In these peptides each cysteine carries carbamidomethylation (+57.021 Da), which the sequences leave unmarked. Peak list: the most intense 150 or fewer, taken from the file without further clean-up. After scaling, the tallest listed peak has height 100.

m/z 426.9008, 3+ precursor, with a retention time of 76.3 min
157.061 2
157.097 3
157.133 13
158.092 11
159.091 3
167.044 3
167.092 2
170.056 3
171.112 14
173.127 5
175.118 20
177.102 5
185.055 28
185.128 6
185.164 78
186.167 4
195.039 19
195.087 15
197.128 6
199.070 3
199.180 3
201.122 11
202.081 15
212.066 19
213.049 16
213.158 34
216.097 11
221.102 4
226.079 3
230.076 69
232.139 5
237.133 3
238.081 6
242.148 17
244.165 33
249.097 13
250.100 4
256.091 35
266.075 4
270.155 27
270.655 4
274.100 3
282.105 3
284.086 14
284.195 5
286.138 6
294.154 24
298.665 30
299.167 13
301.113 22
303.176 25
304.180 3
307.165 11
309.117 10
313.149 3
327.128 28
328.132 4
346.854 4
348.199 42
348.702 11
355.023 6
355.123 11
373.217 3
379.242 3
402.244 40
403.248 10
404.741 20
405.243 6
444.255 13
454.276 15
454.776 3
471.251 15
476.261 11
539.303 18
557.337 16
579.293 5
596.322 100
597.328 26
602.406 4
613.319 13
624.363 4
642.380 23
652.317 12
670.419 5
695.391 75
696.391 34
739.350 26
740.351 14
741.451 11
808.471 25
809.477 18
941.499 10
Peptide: DNAAVIVGHVAGR [0.99]
Modified residues: none
Formula: C54H91N19O17
Calculated mass: 1277.6840 Da
Organism: Pseudomonas aeruginosa
Neutral mass: 1277.681 Da
Fragment assignments:
175.118: y1
232.139: y2
303.176: y3
402.244: y4
539.303: y5
270.155: y5²⁺
596.322: y6
298.665: y6²⁺
695.391: y7
348.199: y7²⁺
808.471: y8
404.741: y8²⁺
454.276: y9²⁺
230.076: b2
301.113: b3
158.092: y1-NH3
579.293: y6-NH3
212.066: b2-H2O
213.049: b2-NH3
284.086: b3-NH3
355.123: b4-NH3
202.081: a2
157.097: VG internal
167.092: GH-CO internal
171.112: AV internal
185.164: VI-CO internal
195.087: GH internal
213.158: VI internal
237.133: HV internal
242.148: AAV internal
284.195: AVI internal
294.154: VGH internal
186.167: VI-CO internal+i
270.655: y5²⁺+i
299.167: y6²⁺+i
304.180: y3+i
348.702: y7²⁺+i
403.248: y4+i
405.243: y8²⁺+i
454.776: y9²⁺+i
597.328: y6+i
696.391: y7+i
809.477: y8+i
Likely also present: ALIIAPTR, 2+, precursor 427.78. Ions: b2 185.128, y3 373.217, y4 444.255, y5 557.337, y6 670.419

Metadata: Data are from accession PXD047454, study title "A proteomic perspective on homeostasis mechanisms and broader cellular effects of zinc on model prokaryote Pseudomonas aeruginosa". Taxonomy: Pseudomonas aeruginosa PAO1. Experimental condition: material: cells; medium: M9 minimal medium; time: 16 h (mid-log phase). The protease used was trypsin. Mass spectrometer used: Q Exactive.